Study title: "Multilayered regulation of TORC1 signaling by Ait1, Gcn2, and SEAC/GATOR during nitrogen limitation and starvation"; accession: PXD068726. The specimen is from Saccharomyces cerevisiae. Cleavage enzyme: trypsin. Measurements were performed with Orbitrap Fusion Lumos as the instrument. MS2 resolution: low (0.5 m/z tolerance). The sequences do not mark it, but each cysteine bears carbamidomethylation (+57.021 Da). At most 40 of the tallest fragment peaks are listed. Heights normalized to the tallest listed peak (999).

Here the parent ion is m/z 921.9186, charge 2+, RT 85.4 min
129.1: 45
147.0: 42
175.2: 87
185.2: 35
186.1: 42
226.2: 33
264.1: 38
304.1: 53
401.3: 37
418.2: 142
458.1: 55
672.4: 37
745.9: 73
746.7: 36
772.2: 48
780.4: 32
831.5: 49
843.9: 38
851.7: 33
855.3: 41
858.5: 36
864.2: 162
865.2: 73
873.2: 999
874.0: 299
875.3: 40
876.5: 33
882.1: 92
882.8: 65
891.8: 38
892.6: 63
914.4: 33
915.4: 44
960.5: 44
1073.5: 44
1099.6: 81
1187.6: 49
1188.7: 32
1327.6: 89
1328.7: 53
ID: ANS(+79.97)FRNIELNADNER - 0.99
Theoretical neutral mass: 1841.8058 Da; Error: +9.2 ppm; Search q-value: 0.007; Source protein: Vacuolar amino acid transporter 1 (AVT1, P47082); Position in protein: 75-89; Order not shown by the fragments: A1-N2, F4-R5, L9-D12
Ions assigned: 175.2 [y1], 304.1 [y2], 418.2 [y3], 831.5 [y7], 960.5 [y8], 1073.5 [y9], 1187.6 [y10], 745.9 [y12^2+], 186.1 [b2], 401.3 [y3-17], 780.4 [y13-98^2+], 914.4 [b8-98], 1327.6 [b12-98], 855.3 [a7], 873.2 [precursor-98^2+], 1188.7 [y10 iso1], 1328.7 [b12-98 iso1]